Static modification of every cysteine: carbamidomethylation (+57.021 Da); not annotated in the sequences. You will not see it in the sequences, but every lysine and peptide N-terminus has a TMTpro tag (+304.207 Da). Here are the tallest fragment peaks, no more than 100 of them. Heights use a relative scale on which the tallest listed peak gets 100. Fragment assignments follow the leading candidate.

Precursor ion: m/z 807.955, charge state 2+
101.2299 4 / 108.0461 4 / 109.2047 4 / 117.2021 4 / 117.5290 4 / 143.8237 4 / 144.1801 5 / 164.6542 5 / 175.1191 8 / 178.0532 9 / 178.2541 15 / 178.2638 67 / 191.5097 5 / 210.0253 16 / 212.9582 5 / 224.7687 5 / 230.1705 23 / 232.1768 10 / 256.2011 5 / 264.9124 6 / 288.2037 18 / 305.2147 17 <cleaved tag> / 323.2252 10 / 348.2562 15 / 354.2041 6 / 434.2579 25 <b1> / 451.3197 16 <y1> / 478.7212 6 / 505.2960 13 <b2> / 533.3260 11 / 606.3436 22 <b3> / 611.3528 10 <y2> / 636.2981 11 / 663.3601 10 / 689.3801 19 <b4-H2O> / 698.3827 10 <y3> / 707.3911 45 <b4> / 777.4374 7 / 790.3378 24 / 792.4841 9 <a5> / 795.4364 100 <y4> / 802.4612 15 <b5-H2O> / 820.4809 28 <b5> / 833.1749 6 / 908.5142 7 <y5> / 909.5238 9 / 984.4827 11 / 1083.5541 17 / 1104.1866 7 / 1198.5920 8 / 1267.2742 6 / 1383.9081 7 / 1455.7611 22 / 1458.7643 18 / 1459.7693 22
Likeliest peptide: EATTIPSCK
Estimated confidence: firm, 99%
Theoretical neutral mass: 1613.8944 Da
Source protein: Nascent polypeptide-associated complex subunit alpha, muscle-specific form (Naca, P70670)
Stretches of unproven order: none

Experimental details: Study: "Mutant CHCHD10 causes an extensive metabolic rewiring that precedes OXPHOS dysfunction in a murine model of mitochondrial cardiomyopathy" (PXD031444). The sample was taken from Mus musculus. Sample conditions: material: heart. The proteins had been digested by trypsin. The measurements used Orbitrap Fusion Lumos as the mass spectrometer and HCD for fragmentation.